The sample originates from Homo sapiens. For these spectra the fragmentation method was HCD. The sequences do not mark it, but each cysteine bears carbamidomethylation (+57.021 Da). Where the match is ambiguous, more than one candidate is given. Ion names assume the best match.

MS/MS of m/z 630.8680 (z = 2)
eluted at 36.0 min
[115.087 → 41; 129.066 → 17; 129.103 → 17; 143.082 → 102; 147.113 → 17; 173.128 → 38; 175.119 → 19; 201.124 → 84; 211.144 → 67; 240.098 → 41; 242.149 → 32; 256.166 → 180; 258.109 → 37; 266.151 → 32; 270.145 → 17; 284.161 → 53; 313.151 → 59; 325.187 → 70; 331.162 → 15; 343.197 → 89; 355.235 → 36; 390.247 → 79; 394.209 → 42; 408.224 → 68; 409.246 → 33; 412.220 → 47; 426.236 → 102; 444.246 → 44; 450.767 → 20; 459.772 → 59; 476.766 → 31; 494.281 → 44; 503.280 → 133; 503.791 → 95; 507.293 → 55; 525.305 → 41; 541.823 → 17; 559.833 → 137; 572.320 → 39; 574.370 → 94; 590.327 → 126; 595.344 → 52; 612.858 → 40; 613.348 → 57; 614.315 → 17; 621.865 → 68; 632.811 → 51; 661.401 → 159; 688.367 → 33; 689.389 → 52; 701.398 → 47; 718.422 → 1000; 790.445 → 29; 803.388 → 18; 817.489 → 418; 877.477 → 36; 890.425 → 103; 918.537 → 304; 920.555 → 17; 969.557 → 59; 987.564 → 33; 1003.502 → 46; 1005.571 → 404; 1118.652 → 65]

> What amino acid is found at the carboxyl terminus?
The residue is lysine (K).

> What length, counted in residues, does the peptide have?
The peptide is 13 residues long.

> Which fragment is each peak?
718.422  y7
817.489  y8
1005.571  y10
918.537  y9
256.166  b3
661.401  y6
559.833  y11++
143.082  b2
426.236  b5-H2O
574.370  y5
343.197  b4
201.124  internal LS
390.247  y3
325.187  b4-H2O
621.865  p-H2O++
1118.652  y11
459.772  y9++
595.344  y12++
701.398  y7-NH3
444.246  b5
494.281  y10-H2O++
115.087  a2
525.305  b6-H2O
173.128  internal LS-CO
987.564  y10-H2O
409.246  y8++
450.767  y9-H2O++
147.113  y1
129.103  y1-H2O

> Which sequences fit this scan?
AALSTVGSAISRK
Posterior probability: 0.99

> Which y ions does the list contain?
y1, y3, y5, y6, y7, y8, y9, y10, y11 and y12.

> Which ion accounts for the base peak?
The signal at m/z 718.422 corresponds to y7, namely the last 7 residues (GSAISRK), charge 1+.

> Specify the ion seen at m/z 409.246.
What appears at m/z 409.246 is y8++, namely the last 8 residues (VGSAISRK), charge 2+.

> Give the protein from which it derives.
Tumor protein D54 (TPD52L2, O43399), residues 142 to 154.